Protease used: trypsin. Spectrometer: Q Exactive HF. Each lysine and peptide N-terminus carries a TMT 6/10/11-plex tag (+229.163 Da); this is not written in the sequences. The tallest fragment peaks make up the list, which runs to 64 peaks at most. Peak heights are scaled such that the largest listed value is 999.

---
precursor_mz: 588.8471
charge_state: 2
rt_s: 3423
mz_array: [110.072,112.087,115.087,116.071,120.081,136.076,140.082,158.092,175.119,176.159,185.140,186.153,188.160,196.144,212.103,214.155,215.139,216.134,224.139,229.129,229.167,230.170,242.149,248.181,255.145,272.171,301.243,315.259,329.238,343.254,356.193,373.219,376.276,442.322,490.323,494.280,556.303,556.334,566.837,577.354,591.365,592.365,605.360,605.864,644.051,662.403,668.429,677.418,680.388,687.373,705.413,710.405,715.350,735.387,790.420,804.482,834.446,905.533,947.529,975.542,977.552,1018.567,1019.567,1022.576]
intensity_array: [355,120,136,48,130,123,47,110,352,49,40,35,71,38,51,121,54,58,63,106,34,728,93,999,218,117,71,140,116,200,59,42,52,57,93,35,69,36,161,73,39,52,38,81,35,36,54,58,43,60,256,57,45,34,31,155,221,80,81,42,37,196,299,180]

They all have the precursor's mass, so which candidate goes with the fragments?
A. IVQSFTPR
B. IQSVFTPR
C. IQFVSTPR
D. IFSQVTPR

Candidate D: IFSQVTPR. How many b and y ions does each candidate match? 9 for A, 7 for B, 7 for C and 11 for D.

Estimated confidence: secure, 99%
Ion assignments:
175.119 → y1 +R
272.171 → y2 +P
373.219 → y3 +T
687.373 → y6 +SQV
834.446 → y7 +F
343.254 → b1 +I
490.323 → b2 +F
577.354 → b3 +S
705.413 → b4 +Q
804.482 → b5 +V
905.533 → b6 +T
158.092 → y1-NH3
255.145 → y2-NH3
356.193 → y3-NH3
315.259 → a1
677.418 → a4
112.087 → imm. R-NH3
120.081 → imm. F
230.170 → cleaved tag